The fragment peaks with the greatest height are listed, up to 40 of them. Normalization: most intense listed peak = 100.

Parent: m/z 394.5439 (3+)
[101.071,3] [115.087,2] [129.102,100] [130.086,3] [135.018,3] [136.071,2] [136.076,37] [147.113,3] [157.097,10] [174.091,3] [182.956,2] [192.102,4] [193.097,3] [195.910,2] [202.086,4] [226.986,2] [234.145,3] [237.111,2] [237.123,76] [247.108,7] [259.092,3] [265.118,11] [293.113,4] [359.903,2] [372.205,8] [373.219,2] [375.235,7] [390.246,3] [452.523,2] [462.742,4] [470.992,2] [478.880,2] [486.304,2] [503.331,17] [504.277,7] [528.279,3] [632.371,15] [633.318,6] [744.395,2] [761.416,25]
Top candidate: GVTYEELRSK
Match confidence: 0.99
Modified residues: none
Intensity explained: 85%
Cleavages seen: 8 of 9
Protein match: OCIA domain-containing protein 1 (Ociad1, Q9CRD0)
Position in protein: 198-207
Taxon: Mus musculus
Precursor neutral mass: 1180.610 Da
Order not shown by the fragments: G1-V2
Annotated peaks:
129.102  a2
130.086  y1-NH3
136.076  immonium Y
147.113  y1
157.097  b2
234.145  y2
237.123  internal-TY-CO
247.108  internal-TY-H2O
259.092  internal-EE
265.118  internal-TY
293.113  internal-YE
372.205  y6-H2O++
373.219  y3-NH3
390.246  y3
462.742  y7++
486.304  y4-NH3
503.331  y4
528.279  internal-EELR
632.371  y5
744.395  y6-NH3
761.416  y6

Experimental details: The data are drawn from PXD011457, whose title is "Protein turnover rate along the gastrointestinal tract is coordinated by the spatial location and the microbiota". The sample material stems from Mus musculus. Conditions of this sample: fraction: SAX fraction pH 11. Proteins were digested with trypsin. MS2 fragmentation method: HCD.